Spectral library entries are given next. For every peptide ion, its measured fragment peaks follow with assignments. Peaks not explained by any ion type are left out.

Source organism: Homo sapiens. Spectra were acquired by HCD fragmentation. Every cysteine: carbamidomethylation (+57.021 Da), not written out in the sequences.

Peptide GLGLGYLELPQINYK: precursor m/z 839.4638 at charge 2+
	{136.075, 443} "imm Y"
	{143.117, 295} "a2"
	{147.112, 196} "y1"
	{171.112, 241} "b2"
	{211.143, 65} "internal-LP"
	{226.118, 218} "internal-PQ"
	{228.133, 687} "b3"
	{278.112, 71} "internal-NY"
	{310.175, 80} "y2"
	{339.201, 104} "internal-LPQ"
	{391.197, 85} "internal-INY"
	{424.216, 211} "y3"
	{453.241, 87} "internal-PQIN"
	{533.308, 73} "a6"
	{537.305, 191} "y4"
	{543.292, 72} "b6-H2O"
	{561.300, 61} "b6"
	{762.411, 1000} "y6"
	{986.531, 58} "y8-H2O"
	{1004.536, 220} "y8"
	{1117.619, 327} "y9"
	{1280.688, 71} "y10"
	{1337.710, 273} "y11"
ID confidence: 99%